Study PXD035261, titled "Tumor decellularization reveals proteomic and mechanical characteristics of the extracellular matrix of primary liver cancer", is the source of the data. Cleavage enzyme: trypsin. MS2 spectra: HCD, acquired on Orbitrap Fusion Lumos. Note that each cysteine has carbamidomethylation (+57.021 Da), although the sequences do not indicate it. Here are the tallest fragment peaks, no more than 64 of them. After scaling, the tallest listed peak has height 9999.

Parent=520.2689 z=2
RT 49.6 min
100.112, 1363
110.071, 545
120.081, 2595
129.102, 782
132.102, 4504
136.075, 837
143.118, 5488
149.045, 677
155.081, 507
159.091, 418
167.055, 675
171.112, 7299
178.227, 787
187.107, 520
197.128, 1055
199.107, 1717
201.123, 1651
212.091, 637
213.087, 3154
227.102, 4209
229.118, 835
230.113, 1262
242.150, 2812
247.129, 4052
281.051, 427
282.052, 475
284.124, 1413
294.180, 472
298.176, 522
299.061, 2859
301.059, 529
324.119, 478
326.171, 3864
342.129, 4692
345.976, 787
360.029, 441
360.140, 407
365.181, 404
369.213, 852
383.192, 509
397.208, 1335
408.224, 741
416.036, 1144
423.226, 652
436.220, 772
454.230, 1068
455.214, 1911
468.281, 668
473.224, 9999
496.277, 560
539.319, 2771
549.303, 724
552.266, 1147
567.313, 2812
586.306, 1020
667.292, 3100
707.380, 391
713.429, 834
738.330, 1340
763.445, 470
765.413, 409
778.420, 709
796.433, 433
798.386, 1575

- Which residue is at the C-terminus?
  Leucine or isoleucine, i.e. L/I.

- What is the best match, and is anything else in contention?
  GLAPDLPEDL
Assignment confidence: very strong, 99%
Other candidates: none close

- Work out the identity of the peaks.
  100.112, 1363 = n/a
110.071, 545 = n/a
120.081, 2595 = n/a
129.102, 782 = n/a
132.102, 4504 = y(1)
136.075, 837 = n/a
143.118, 5488 = a(2)
149.045, 677 = n/a
155.081, 507 = n/a
159.091, 418 = n/a
167.055, 675 = n/a
171.112, 7299 = b(2)
178.227, 787 = n/a
187.107, 520 = n/a
197.128, 1055 = n/a
199.107, 1717 = int(PE-CO)
201.123, 1651 = n/a
212.091, 637 = n/a
213.087, 3154 = int(PD)
227.102, 4209 = int(PE)
229.118, 835 = y(2)-H2O
230.113, 1262 = n/a
242.150, 2812 = b(3)
247.129, 4052 = y(2)
281.051, 427 = n/a
282.052, 475 = n/a
284.124, 1413 = int(APD)
294.180, 472 = n/a
298.176, 522 = n/a
299.061, 2859 = n/a
301.059, 529 = n/a
324.119, 478 = int(PED-H2O)
326.171, 3864 = int(PDL)
342.129, 4692 = int(PED)
345.976, 787 = n/a
360.029, 441 = n/a
360.140, 407 = n/a
365.181, 404 = n/a
369.213, 852 = n/a
383.192, 509 = n/a
397.208, 1335 = int(LAPD)
408.224, 741 = n/a
416.036, 1144 = n/a
423.226, 652 = int(PDLP)
436.220, 772 = b(5)-H2O
454.230, 1068 = b(5)
455.214, 1911 = y(4)-H2O
468.281, 668 = n/a
473.224, 9999 = y(4)
496.277, 560 = n/a
539.319, 2771 = a(6)
549.303, 724 = b(6)-H2O
552.266, 1147 = int(PDLPE)
567.313, 2812 = b(6)
586.306, 1020 = y(5)
667.292, 3100 = int(PDLPED)
707.380, 391 = n/a
713.429, 834 = n/a
738.330, 1340 = n/a
763.445, 470 = n/a
765.413, 409 = n/a
778.420, 709 = n/a
796.433, 433 = n/a
798.386, 1575 = y(7)

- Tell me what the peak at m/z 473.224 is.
  m/z 473.224 represents y(4), namely the last 4 residues (PEDL), charge 1+.

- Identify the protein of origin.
  Small ribosomal subunit protein uS15 (RPS13, P62277), residues 79 to 88.

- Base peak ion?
  Peak m/z 473.224 -> y(4): the last 4 residues (PEDL), charge 1+.